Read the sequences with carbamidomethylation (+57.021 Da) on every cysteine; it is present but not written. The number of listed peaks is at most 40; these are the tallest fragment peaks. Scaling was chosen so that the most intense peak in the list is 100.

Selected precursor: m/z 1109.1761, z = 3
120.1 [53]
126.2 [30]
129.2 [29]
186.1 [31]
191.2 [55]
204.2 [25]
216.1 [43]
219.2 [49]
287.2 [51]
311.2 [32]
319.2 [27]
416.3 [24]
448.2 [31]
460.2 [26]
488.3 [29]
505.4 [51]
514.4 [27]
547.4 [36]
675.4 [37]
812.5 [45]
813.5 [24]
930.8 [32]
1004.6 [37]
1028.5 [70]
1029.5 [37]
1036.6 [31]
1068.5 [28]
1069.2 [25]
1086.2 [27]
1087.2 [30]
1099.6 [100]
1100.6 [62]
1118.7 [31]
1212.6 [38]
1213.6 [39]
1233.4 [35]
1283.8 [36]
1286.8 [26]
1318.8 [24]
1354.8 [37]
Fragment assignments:
* 319.2 = y3
* 448.2 = y4
* 547.4 = y5
* 675.4 = y6
* 812.5 = y7
* 1028.5 = y9
* 1099.6 = y10
* 1212.6 = y11
* 1283.8 = y12
* 1354.8 = y13
* 930.8 = y18^2+
* 1068.5 = y20^2+
* 1233.4 = y23^2+
* 1036.6 = y30^3+
* 219.2 = b2
* 505.4 = b5
* 129.2 = y1-H2O
* 416.3 = b4-H2O
* 488.3 = b5-NH3
* 191.2 = a2
* 120.1 = immonium F
* 813.5 = y7 iso1
* 1029.5 = y9 iso1
* 1100.6 = y10 iso1
Potential peptides:
1. AFTNAADGIDDVEFGM(+15.99)VSDAAIASEHKVEGDK	90%
Modifications: oxidation on M16
Formula: C141H217N37O54S
Calculated mass: 3324.5092 Da
Precursor mass error: -0.8 ppm
Backbone bonds with an ion: 15 of 31
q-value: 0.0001
Organism: Exaiptasia diaphana
Order taken from the database: A1-F2, T3-A5, A6-I9, D10-V12, E13-F14, G15-D19, S24-E25, G30-K32

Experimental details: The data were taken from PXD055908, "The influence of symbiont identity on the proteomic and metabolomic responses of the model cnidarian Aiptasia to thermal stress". The sample was obtained from Exaiptasia diaphana. Sample details: material: host tissue fraction (symbionts removed). The proteins were cleaved with trypsin. Fragmentation: HCD; instrument: Orbitrap Fusion Lumos. Fragments were measured at unit resolution, so match them within 0.5 m/z.